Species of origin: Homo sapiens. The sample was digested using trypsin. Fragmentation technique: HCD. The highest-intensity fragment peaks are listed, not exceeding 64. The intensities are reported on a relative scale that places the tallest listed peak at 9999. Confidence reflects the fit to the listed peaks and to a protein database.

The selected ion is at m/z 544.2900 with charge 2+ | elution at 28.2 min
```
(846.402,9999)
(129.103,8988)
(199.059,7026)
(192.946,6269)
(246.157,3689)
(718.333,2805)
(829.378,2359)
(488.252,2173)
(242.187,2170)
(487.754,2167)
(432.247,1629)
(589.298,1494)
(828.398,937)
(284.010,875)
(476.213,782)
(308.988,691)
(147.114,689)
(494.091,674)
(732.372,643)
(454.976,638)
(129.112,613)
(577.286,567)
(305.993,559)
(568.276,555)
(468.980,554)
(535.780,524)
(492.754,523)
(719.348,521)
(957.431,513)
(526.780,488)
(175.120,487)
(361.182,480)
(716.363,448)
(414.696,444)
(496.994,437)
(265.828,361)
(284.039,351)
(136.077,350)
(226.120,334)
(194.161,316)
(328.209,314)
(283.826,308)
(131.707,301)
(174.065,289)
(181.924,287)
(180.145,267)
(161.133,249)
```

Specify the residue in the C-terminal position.
Arginine (R).

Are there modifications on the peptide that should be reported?
Yes. The peptide carries the following: deamidation on N7.

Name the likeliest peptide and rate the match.
LKQEIDN[Deamidated]AR [good]

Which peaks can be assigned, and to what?
175.120,y1
246.157,y2
361.182,y3
476.213,y4
589.298,y5
718.333,y6
846.402,y7
487.754,y8++
242.187,b2
828.398,y7-H2O
829.378,y7-NH3
414.696,y7-H2O++
535.780,precursor-NH3++
488.252,y8++ iso1